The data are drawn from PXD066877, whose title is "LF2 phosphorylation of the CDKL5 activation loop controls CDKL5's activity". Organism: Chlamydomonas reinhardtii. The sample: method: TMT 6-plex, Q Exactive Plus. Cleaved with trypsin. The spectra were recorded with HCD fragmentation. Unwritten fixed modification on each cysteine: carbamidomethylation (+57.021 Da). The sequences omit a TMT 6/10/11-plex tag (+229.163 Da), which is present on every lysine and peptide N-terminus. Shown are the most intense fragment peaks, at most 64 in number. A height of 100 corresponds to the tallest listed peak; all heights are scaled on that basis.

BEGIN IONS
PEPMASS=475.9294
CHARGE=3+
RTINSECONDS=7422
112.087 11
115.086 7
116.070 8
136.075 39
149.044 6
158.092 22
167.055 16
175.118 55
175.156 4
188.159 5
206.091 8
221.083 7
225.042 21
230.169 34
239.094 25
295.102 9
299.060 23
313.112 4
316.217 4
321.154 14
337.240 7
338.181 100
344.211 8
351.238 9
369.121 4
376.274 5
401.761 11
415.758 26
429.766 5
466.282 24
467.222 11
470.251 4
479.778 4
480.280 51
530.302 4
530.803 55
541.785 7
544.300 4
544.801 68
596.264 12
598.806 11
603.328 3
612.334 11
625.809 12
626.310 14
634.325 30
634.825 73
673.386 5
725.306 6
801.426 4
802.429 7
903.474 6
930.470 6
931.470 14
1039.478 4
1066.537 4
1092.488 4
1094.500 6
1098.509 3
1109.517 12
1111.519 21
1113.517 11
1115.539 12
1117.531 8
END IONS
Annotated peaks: y1 (175.12) | y2 (338.18) | y3 (467.22) | y4 (596.26) | y5 (725.31) | y6(2+) (541.79) | b1 (344.21) | b2(2+) (351.24) | b3(2+) (415.76) | b4(2+) (480.28) | b5(2+) (544.80) | y1-NH3 (158.09) | y2-NH3 (321.15) | a1 (316.22) | precursor-NH3(3+) (470.25) | imm R-NH3 (112.09) | imm Y (136.08) | tag ion (230.17)
Assignment: NKEEEYR - 0.99
PTMs: only the fixed ones; Monoisotopic mass: 1424.7665 Da; Bond coverage: 6 of 6; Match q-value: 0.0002; Protein: Dynein regulatory complex subunit 4 (DRC4, Q7XJ96); Position in protein: 42-48; Species: Chlamydomonas reinhardtii; Precursor neutral mass: 1424.766 Da; Residues whose order the peaks leave open: none